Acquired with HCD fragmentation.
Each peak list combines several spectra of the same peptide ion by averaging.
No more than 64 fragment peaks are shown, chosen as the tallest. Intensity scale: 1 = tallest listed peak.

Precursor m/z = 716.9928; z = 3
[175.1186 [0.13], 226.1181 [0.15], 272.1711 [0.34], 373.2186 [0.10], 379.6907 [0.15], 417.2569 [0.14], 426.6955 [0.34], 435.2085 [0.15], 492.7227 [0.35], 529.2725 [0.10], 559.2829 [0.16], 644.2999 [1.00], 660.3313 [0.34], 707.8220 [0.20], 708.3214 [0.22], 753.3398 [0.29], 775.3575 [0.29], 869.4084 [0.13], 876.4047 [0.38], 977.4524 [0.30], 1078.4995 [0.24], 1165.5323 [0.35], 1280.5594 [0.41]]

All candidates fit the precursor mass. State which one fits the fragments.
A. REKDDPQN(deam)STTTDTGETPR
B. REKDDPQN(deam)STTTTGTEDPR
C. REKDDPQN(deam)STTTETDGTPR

A, REKDDPQN(deam)STTTDTGETPR. For the b and y ions, the match counts are 17 for A, 14 for B and 15 for C.

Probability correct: 99%
Fragment assignments:
| m/z | ion |
|---|---|
| 644.2999 | b5 |
| 1280.5594 | y12 |
| 876.4047 | y8 |
| 492.7227 | b8^2 |
| 1165.5323 | y11 |
| 272.1711 | y2 |
| 426.6955 | b7-17^2 |
| 660.3313 | y6 |
| 977.4524 | y9 |
| 753.3398 | y14^2 |
| 775.3575 | y7 |
| 1078.4995 | y10 |
| 559.2829 | y5 |
| 226.1181 | internal PQ |
| 435.2085 | b7^2 |
| 869.4084 | b7 |
| 175.1186 | y1 |
| 529.2725 | b4 |
| 373.2186 | y3 |